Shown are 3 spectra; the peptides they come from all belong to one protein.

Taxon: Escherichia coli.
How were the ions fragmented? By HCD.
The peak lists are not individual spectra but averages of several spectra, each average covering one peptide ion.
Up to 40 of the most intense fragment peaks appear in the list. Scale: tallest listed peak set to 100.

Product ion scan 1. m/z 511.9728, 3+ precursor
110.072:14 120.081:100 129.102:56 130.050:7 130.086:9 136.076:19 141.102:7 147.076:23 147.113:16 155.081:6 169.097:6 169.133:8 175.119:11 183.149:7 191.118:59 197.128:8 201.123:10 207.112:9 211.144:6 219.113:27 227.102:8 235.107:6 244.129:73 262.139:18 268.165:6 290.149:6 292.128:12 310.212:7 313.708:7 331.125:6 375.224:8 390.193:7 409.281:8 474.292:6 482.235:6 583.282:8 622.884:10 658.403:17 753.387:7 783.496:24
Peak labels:
- 147.113: y1 +K
- 262.139: y2 +N[Deamidated]
- 375.224: y3 +I
- 474.292: y4 +V
- 783.496: y7 +PIV
- 622.884: y11++
- 658.403: y12++ +A
- 219.113: b2 +AF
- 290.149: b3 +A
- 129.102: y1-H2O
- 130.086: y1-NH3
- 244.129: y2-H2O
- 191.118: a2
- 183.149: internal PI-CO
- 207.112: internal AY-CO
- 211.144: internal PI
- 235.107: internal AY
- 292.128: internal AYG
- 310.212: internal PIV
- 409.281: internal PIVV
- 120.081: immonium F
- 136.076: immonium Y
Best hit: AFAYGLKPIVVIN[Deamidated]K, 99%

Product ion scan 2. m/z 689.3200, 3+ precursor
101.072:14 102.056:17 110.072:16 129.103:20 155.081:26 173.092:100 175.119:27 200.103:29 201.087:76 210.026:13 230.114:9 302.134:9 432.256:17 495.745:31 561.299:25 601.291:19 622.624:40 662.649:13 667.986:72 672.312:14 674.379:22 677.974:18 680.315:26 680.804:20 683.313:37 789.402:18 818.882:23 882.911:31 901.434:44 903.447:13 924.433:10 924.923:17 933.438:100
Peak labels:
- 175.119: y1 +R
- 432.256: y3 +KE
- 561.299: y4 +E
- 674.379: y5 +L
- 789.402: y6 +D
- 903.447: y7 +N
- 495.745: y8++ +S
- 818.882: y13++
- 882.911: y14++ +Q
- 933.438: y15++ +T
- 622.624: y15+++
- 201.087: b2 +AE
- 302.134: b3 +T
- 901.434: y15-CH4SO++
- 924.433: y15-H2O++
- 924.923: y15-NH3++
- 173.092: a2
- 667.986: p-CH4SO+++
- 683.313: p-H2O+++
- 230.114: internal TQ
- 101.072: immonium Q
- 102.056: immonium E
Best hit: AETQERVM[Oxidation]DSNDLEKER, 99%

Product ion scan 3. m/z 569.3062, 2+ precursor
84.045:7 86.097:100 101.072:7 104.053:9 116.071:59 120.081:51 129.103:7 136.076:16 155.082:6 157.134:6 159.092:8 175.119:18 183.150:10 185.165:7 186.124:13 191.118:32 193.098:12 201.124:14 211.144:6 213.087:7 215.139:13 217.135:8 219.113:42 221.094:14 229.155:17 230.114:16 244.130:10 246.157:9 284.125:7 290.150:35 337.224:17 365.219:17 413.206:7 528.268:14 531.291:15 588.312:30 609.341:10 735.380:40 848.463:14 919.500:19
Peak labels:
- 175.119: y1 +R
- 531.291: y4 +LQD
- 588.312: y5 +G
- 735.380: y6 +F
- 919.500: y8 +AL
- 219.113: b2 +AF
- 290.150: b3 +A
- 848.463: b8
- 191.118: a2
- 84.045: immonium Q-NH3
- 86.097: immonium L/I
- 101.072: immonium Q
- 120.081: immonium F
Best hit: AFALFGLQDR, 99%

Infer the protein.
Large ribosomal subunit assembly factor BipA (bipA, P0DTT0).

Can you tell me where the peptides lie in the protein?
AETQERVMDSNDLEKER (36-52), AFAYGLKPIVVINK (116-129), AFALFGLQDR (498-507).

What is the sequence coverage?
41 of 607 residues; coverage 7%.